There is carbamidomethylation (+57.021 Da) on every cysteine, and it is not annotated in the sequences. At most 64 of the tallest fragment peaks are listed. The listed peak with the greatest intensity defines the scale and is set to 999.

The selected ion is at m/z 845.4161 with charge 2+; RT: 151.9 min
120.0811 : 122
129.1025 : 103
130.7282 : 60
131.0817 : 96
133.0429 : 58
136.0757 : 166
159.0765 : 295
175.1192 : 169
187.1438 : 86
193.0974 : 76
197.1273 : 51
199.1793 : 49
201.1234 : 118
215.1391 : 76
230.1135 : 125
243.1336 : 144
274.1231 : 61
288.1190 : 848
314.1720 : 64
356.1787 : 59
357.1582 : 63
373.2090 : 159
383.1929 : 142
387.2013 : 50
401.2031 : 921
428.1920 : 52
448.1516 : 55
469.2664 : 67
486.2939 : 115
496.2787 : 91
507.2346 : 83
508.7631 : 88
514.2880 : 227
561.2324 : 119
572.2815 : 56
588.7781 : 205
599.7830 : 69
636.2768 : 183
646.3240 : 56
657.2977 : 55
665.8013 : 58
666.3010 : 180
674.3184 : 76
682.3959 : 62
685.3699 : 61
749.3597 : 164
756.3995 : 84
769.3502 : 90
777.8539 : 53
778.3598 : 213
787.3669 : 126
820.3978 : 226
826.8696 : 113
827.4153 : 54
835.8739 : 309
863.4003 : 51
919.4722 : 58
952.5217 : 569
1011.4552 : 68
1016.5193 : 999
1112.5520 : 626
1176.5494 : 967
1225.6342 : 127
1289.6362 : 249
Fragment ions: 131.08 (a2), 133.04 (imm. C(cam)), 159.08 (b2), 175.12 (y1), 197.13 (int PV), 215.14 (int EL-CO), 243.13 (int EL), 274.12 (int IC), 288.12 (b3), 314.17 (int AEL), 357.16 (int CPV), 373.21 (a4), 383.19 (b4-H2O), 401.20 (b4), 486.29 (a5), 496.28 (b5-H2O), 507.23 (y4), 508.76 (y9 2+), 514.29 (b5), 572.28 (y5-CH4SO), 588.78 (y10 2+), 636.28 (y5), 646.32 (a6), 674.32 (b6), 749.36 (y6), 756.40 (y7-CH4SO), 820.40 (y7), 919.47 (y8), 952.52 (y9-CH4SO), 1016.52 (y9), 1112.55 (y10-CH4SO), 1176.55 (y10), 1225.63 (y11-CH4SO), 1289.64 (y11)
Best match: SAELICPVAIEQGM[Oxidation]R
Estimated probability: 0.99
Chemical formula: C70H120N20O24S2 | Bonds covered: 11 of 14 | Precursor neutral mass: 1688.818 Da | Termini: one end was not made by the enzyme

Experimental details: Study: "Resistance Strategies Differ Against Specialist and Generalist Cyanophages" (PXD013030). Sample conditions: organism: Synechococcus; treatment: cyanophage infection. Peptides were generated by digestion with trypsin. Tandem mass spectra were obtained on Q Exactive by means of HCD fragmentation.